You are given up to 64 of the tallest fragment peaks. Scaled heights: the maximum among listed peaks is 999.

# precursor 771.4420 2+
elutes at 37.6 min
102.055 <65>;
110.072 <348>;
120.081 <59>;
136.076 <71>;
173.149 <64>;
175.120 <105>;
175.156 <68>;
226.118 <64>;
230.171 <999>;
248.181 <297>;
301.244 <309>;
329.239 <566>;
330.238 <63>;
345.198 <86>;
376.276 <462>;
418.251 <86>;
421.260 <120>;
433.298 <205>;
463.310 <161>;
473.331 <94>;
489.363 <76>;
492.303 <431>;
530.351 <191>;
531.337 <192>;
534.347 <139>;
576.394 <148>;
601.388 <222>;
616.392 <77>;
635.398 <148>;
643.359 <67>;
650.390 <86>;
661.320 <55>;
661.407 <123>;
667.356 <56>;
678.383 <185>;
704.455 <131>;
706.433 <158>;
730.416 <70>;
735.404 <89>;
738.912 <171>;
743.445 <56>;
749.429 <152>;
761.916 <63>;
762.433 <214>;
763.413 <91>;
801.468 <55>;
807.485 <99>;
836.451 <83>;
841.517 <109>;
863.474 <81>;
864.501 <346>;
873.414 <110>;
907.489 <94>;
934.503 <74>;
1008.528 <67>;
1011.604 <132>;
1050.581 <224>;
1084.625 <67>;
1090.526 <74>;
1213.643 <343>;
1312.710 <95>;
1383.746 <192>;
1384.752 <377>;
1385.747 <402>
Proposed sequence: [TMT6plex]-VYWGTATTGK[TMT6plex] [almost certain]
Mods: a TMT 6/10/11-plex tag on the N-terminus and a TMT 6/10/11-plex tag on K10 | Formula: C66[13C]8H114N14[15N]2O19 | Backbone bonds with an ion: 9 of 9 | Protein: Tyrosine--tRNA ligase, cytoplasmic (Yars1, Q4KM49) | Protein positions: 38-47 | Measured neutral mass: 1540.869 Da | Residues whose order the peaks leave open: none
Fragment matches: 376.28: y1, 433.30: y2, 534.35: y3, 635.40: y4, 706.43: y5, 807.49: y6, 864.50: y7, 1050.58: y8, 1213.64: y9, 329.24: b1, 492.30: b2, 678.38: b3, 735.40: b4, 836.45: b5, 907.49: b6, 301.24: a1, 650.39: a3, 762.43: precursor-H2O^2+, 136.08: Imm-Y, 230.17: tag ion

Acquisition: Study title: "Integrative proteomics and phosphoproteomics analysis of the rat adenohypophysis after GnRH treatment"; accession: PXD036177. The sample is from Rattus norvegicus. Experimental condition: material: adenohypophysis; multiplexed conditions: negative control and GnRH (gonadorelin) treated. Enzyme: trypsin. Instrument used: Q Exactive HF. Fragmentation used: HCD.